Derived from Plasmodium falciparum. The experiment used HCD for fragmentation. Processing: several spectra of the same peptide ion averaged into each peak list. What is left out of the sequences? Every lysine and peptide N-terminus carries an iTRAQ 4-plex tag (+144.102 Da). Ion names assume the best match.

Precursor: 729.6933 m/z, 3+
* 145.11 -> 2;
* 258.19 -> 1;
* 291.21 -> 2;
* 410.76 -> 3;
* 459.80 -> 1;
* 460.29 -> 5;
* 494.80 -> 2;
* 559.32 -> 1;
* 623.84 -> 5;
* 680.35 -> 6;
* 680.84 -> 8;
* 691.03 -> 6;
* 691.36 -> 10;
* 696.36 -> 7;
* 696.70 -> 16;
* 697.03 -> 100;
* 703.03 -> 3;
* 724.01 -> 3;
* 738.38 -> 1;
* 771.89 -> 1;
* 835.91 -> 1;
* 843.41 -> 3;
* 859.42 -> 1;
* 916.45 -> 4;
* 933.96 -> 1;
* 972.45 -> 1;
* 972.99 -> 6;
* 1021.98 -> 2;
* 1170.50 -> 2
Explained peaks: 291.21: y1 +K, 410.76: y4^2+ +KEQ, 460.29: y5^2+ +V, 258.19: b1 +L, 843.41: b6, 972.45: b7 +E, 494.80: y6-H3PO4^2+, 559.32: y7-H3PO4^2+, 623.84: y8-H3PO4^2+, 738.38: y10-H3PO4^2+, 916.45: y13-H3PO4^2+, 1170.50: b9-H3PO4, 835.91: b12-H3PO4^2+, 697.03: parent-H3PO4^3+, 724.01: parent-NH3^3+, 145.11: intact tag
Proposed sequence: LNNQNDEES[+79.9663]VKEQK, confident
Mods: phosphorylation on S9
Share of listed intensity explained: 67%
Bonds covered: 6 of 13